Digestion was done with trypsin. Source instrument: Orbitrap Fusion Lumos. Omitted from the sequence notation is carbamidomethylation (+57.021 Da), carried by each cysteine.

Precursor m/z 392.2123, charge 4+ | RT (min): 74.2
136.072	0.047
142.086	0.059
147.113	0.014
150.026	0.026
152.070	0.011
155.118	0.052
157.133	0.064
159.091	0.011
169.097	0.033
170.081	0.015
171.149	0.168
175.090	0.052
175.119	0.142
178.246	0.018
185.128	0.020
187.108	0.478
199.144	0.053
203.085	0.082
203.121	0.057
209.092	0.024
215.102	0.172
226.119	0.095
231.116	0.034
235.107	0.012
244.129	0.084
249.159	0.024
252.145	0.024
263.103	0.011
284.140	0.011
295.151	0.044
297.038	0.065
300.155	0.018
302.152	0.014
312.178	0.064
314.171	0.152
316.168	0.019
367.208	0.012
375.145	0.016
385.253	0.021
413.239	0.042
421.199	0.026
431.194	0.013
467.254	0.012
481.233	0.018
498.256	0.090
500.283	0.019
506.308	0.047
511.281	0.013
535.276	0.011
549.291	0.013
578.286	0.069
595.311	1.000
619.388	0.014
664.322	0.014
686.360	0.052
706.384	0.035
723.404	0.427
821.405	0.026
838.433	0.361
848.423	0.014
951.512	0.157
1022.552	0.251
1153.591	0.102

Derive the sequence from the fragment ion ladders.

The precursor at m/z 392.2123 with charge 4+ has a neutral mass of 1564.820 Da.

y ladder from the C-terminus, baseline water + proton = 19.018:
y1 175.119: +156.101 = R
y2 312.178: +137.059 = H
y3 498.256: +186.078 = W
y4 595.311: +97.055 = P
y5 723.404: +128.093 = K
y6 838.433: +115.029 = D
y7 951.512: +113.079 = L/I
y8 1022.552: +71.040 = A
y9 1153.591: +131.039 = M
Beyond the last y ion, up to the whole peptide (MH+): 412.24 = a stretch of undetermined residues

Reading from the N-terminal end, the b series starts at a proton (1.007):
b2 215.102: +214.095 = possibly D + V
b3 314.171: +99.069 = V
b4 413.239: +99.068 = V

Partial sequence: [214.095 Da]VVMALDKPWHR. Mass does not tell L from I, so L stands for either.

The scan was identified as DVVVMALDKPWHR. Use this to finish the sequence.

Gap 214.095 -> DV (214.095)
Total: 1564.818 Da calculated, 1564.820 Da from the precursor.

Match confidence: 0.99
Interpreted peaks: y4+ 595.311; a2+ 187.108; y5+ 723.404; y6+ 838.433; y8+ 1022.552; b2+ 215.102; int(VV-CO) 171.149; y7+ 951.512; b3+ 314.171; y1+ 175.119; y9+ 1153.591; y3+ 498.256; int(DK) 244.129; int(MA) 203.085; y4-NH3+ 578.286; int(AL-CO) 157.133; y2+ 312.178; int(VM-CO) 203.121; int(VV) 199.144; int(MA-CO) 175.090; y2-NH3+ 295.151; b4+ 413.239; y5-NH3+ 706.384; int(VM) 231.116; y6-NH3+ 821.405; int(PWH) 421.199; int(AL) 185.128; int(MAL) 316.168; y3-NH3+ 481.233; int(ALD) 300.155; int(VMA) 302.152; int(MALD) 431.194; int(KPWH) 549.291; y7-H2O++ 467.254; imm W 159.091; int(PW) 284.140